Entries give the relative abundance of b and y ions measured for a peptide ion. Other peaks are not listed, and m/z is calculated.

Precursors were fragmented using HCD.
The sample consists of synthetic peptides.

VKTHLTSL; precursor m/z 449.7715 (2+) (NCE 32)
110.07 130 imm H
132.10 539 y1
219.13 999 y2
233.64 20 b4(2+)
290.18 30 b5(2+)
320.18 120 y3
329.22 50 b3
340.71 190 b6(2+)
384.22 140 b7(2+)
433.27 20 y4
466.28 240 b4
570.32 270 y5
579.36 400 b5
680.41 420 b6
767.44 110 b7

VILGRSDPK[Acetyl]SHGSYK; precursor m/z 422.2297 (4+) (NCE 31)
147.11 300 y1
199.11 10 y3(2+)
213.16 220 b2
296.15 130 y5(2+)
310.18 110 y2
339.66 60 y6(2+)
397.21 70 y3
424.72 40 y7(2+)
454.23 549 y4
473.24 999 y8(2+)
491.92 819 y13(3+)
529.61 140 y14(3+)
574.27 120 y10(2+)
591.29 260 y5
678.32 519 y6
680.83 380 y12(2+)
737.38 340 y13(2+)
848.43 120 y7
945.48 100 y8

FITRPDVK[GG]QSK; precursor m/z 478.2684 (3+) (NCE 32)
147.11 30 y1
234.14 70 y2
261.16 30 b2
362.20 30 y3
458.25 20 y7(2+)
536.30 30 y8(2+)
586.82 999 y9(2+)
604.34 40 y4
615.36 20 b5
643.36 370 y10(2+)
703.41 40 y5
730.39 30 b6
915.49 80 y7

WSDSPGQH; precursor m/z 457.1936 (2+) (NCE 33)
156.08 869 y1
219.61 90 y4(2+)
274.12 80 b2
284.14 80 y2
341.16 180 y3
438.21 999 y4
525.24 470 y5
640.27 210 y6
727.30 480 y7

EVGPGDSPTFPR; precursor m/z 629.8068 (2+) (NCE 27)
175.12 30 y1
229.12 70 b2
272.17 290 y2
286.14 20 b3
419.24 60 y3
487.24 699 y9(2+)
515.75 999 y10(2+)
520.29 30 y4
555.24 10 b6
565.29 40 y11(2+)
617.34 500 y5
642.27 10 b7
704.37 430 y6
819.40 140 y7
876.42 200 y8
973.47 150 y9
987.44 10 b10
1030.50 340 y10